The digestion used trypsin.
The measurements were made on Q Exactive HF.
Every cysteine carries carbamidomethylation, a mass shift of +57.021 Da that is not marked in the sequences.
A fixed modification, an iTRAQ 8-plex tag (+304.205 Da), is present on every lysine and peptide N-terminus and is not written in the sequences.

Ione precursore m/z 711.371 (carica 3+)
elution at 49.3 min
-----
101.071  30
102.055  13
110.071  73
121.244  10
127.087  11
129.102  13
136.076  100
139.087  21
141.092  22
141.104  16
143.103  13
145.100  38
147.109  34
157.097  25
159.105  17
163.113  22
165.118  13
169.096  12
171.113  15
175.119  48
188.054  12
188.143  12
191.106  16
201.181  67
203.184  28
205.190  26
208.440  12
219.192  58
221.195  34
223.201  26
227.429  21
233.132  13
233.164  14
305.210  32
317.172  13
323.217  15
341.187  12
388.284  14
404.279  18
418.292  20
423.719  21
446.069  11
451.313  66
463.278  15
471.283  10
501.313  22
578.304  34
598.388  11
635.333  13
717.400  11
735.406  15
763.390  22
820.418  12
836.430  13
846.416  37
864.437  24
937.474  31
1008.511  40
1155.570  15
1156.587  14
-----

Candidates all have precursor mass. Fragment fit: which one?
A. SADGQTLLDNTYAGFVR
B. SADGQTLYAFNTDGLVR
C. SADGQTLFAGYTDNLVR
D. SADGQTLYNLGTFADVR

C fits best. The b and y ions that match come to 7 for A, 7 for B, 11 for C and 7 for D.

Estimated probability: 99%
Assignments: imm Q = 101.071; imm Y = 136.076; y1 = 175.119; intact tag = 305.210; b2 = 463.278; y4 = 501.313; b3 = 578.304; b4 = 635.333; y6 = 717.400; b5 = 763.390; b6-18 = 846.416; b6 = 864.437; y8 = 937.474; y9 = 1008.511; y10 = 1155.570